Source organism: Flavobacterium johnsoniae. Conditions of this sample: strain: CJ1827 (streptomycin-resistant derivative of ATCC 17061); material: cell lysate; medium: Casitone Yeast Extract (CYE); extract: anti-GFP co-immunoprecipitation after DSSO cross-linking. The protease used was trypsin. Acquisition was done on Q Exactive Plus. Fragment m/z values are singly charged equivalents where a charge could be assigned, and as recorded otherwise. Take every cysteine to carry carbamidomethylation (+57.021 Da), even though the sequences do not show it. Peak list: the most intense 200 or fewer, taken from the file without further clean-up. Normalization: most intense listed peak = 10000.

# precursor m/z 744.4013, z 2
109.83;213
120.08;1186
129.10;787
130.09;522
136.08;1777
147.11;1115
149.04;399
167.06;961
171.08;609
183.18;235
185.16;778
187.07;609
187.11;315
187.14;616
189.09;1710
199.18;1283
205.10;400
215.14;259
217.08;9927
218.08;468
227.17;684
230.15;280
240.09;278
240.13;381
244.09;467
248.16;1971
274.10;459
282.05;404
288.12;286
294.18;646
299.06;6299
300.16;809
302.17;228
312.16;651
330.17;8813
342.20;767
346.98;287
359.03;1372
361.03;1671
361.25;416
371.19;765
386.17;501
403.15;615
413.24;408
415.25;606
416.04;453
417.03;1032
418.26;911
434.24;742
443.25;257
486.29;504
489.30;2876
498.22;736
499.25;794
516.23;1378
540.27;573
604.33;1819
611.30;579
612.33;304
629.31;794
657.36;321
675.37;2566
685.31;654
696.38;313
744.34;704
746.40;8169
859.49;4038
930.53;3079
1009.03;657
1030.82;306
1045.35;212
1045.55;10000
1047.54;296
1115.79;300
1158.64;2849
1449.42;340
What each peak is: y1-H2O+ (129.10), y1-NH3+ (130.09), y1+ (147.11), DA internal (187.07), IT-CO internal (187.14), a2+ (189.09), LI-CO internal (199.18), IT internal (215.14), b2+ (217.08), b2+ M+1 (218.08), LI internal (227.17), y2-H2O+ (230.15), DAG internal (244.09), y2+ (248.16), IDA internal (300.16), a3+ (302.17), b3-H2O+ (312.16), b3+ (330.17), LID internal (342.20), y3+ (361.25), DAIA internal (371.19), LIDA internal (413.24), a4+ (415.25), y4+ (418.26), b4+ (443.25), y5+ (489.30), b5-H2O+ (540.27), y6+ (604.33), b6-H2O+ (611.30), b6+ (629.31), y7-H2O+ (657.36), y7+ (675.37), y8+ (746.40), y9+ (859.49), y10+ (930.53), y11+ (1045.55), y12+ (1158.64)
Candidates, best first:
1. SELIDAIAADAGITK [secure]
Mods: none
Chemical formula: C64H110N16O24
Monoisotopic mass: 1486.7879 Da
Precursor error: +0.1 ppm
Explained intensity: 71%
Measured neutral mass: 1486.788 Da